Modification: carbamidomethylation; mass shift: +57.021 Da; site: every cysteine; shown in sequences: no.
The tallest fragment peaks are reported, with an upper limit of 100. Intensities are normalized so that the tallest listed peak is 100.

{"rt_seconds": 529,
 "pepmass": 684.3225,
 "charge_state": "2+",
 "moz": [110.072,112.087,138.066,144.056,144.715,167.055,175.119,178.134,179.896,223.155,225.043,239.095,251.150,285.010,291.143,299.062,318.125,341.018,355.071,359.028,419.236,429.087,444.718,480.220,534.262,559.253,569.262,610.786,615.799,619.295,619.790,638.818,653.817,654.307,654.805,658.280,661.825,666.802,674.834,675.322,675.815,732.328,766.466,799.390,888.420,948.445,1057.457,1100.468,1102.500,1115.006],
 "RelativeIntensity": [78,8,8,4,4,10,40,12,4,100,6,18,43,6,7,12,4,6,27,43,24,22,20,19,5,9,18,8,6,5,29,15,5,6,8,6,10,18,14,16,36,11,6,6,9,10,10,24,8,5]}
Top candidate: HIGGDRYPHCR
Estimated confidence: 99%
PTMs: only the fixed ones; Calculated mass: 1366.6313 Da; Mass error: -0.6 ppm; Intensity explained: 55%; Backbone bonds with an ion: 6 of 10; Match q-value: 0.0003; Source protein: Ribonuclease-like 3 (LOC106604501, A0A1S3RS25); Protein's organism: Salmo salar; Neutral mass: 1366.630 Da
Explained peaks: y1 175.119 | y4 569.262 | y5 732.328 | y6 888.420 | y6^2 444.718 | y9^2 559.253 | y10^2 615.799 | b2 251.150 | b5 480.220 | b7 799.390 | y2-NH3 318.125 | y9-NH3 1100.468 | b6-NH3 619.295 | a2 223.155 | parent-H2O^2 675.322 | parent-NH3^2 675.815 | Imm-H 110.072 | Imm-R-NH3 112.087

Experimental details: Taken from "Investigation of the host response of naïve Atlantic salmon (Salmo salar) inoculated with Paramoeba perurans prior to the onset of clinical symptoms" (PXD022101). Source organism: Salmo salar. The sample: material: blood serum. The proteins had been digested by trypsin. Instrument and fragmentation method: Q Exactive, HCD.